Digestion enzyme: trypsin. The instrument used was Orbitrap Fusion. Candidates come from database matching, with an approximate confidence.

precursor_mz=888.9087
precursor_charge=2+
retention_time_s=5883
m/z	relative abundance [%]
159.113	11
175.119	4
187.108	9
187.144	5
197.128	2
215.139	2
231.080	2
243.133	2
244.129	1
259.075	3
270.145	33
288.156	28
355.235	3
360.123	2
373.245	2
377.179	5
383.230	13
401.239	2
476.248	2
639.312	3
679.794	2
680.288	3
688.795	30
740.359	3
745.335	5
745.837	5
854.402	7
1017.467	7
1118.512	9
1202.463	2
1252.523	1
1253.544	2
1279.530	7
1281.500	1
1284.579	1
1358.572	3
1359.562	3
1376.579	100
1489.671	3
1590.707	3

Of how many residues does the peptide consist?
Number of residues: 15.

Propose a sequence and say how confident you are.
SVTLPC[+58.0055]TYNTYVSDR
Confidence: near certain, 99%
Next best: none in contention

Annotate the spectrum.
159.113 -> a2 | 175.119 -> y1 | 187.108 -> b2 | 187.144 -> int. TL-CO | 197.128 -> int. TL-H2O | 215.139 -> int. TL | 231.080 -> int. PC[+58.0055]-CO | 259.075 -> int. PC[+58.0055] | 270.145 -> b3-H2O | 288.156 -> b3 | 360.123 -> int. PC[+58.0055]T | 373.245 -> a4 | 377.179 -> y3 | 383.230 -> b4-H2O | 401.239 -> b4 | 476.248 -> y4 | 639.312 -> y5 | 679.794 -> y11-H2O²⁺ | 680.288 -> y11-NH3²⁺ | 688.795 -> y11²⁺ | 740.359 -> y6 | 745.335 -> y12²⁺ | 745.837 -> y12²⁺ isotope | 854.402 -> y7 | 1017.467 -> y8 | 1118.512 -> y9 | 1279.530 -> y10 | 1358.572 -> y11-H2O | 1359.562 -> y11-NH3 | 1376.579 -> y11 | 1489.671 -> y12 | 1590.707 -> y13

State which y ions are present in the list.
y1, y3, y4, y5, y6, y7, y8, y9, y10, y11, y12 and y13.

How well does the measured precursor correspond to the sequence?
The expected m/z is 888.9091, making the error -0.4 ppm.